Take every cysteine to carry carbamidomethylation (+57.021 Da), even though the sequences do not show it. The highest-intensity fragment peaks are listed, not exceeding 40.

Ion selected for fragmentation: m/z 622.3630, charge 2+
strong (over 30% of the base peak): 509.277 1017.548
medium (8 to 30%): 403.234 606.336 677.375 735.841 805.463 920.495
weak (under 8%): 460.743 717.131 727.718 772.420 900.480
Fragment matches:
y5 606.336
y6 +A 677.375
y7 +K 805.463
y7++ 403.234
y8 +D 920.495
y9 +P 1017.548
y9++ 509.277
Matches: {"LIPDKANLGFR": "99%"}
Calculated monoisotopic mass: 1242.7085 Da | Precursor error: +2.4 ppm | Share of listed intensity explained: 86% | Bonds covered: 5 of 10 | Neutral mass: 1242.711 Da

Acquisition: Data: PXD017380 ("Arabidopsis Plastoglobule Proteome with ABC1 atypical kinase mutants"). The sample was obtained from Arabidopsis thaliana. The sample: strain: Col-0; time: 2.5 weeks growth; medium: soil, 16 hour photoperiod. Cleavage enzyme: trypsin. The instrument was Q Exactive.